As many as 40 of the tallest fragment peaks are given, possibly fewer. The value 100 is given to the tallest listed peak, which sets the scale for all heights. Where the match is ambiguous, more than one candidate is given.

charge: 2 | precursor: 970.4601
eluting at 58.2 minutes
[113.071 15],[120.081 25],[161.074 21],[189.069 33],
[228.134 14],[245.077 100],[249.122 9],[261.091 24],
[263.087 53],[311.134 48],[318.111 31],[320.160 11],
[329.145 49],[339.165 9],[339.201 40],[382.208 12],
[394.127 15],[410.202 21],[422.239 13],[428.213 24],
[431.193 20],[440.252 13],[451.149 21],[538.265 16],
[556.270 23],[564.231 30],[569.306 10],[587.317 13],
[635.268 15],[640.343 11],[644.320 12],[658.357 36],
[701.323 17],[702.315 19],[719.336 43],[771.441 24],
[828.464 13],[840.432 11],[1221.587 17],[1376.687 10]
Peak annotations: y2 +ED at 263.087, y3 +M at 394.127, y4 +G at 451.149, y5 +I at 564.231, y6 +A at 635.268, y11 at 1221.587, b3 +EAQ at 329.145, b4 +V at 428.213, b5 +Q at 556.270, b6 +Y at 719.336, b12 at 1376.687, y2-H2O at 245.077, b3-H2O at 311.134, b4-H2O at 410.202, b5-H2O at 538.265, b6-H2O at 701.323, b6-NH3 at 702.315, int(GM-CO) at 161.074, int(GM) at 189.069, int(QV) at 228.134, int(TF) at 249.122, int(ME) at 261.091, int(GME) at 318.111, int(TFA) at 320.160, int(PLQ) at 339.201, int(IGME) at 431.193, int(PLQT) at 440.252, int(PLQTF) at 587.317, int(PLQTFA) at 658.357, immonium F at 120.081
Likeliest peptide: EAQVQYPLQTFAIGMED
ID confidence: 99%
Mods: none; Formula: C86H130N20O29S; Monoisotopic mass: 1938.9033 Da; Explained intensity: 86%; Bond coverage: 9 of 16; Organism: Homo sapiens; Measured neutral mass: 1938.906 Da; Residues the ladder does not order: E1-Q3, P7-F11, E16-D17

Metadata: The sample was taken from Homo sapiens. Precursors were fragmented using HCD.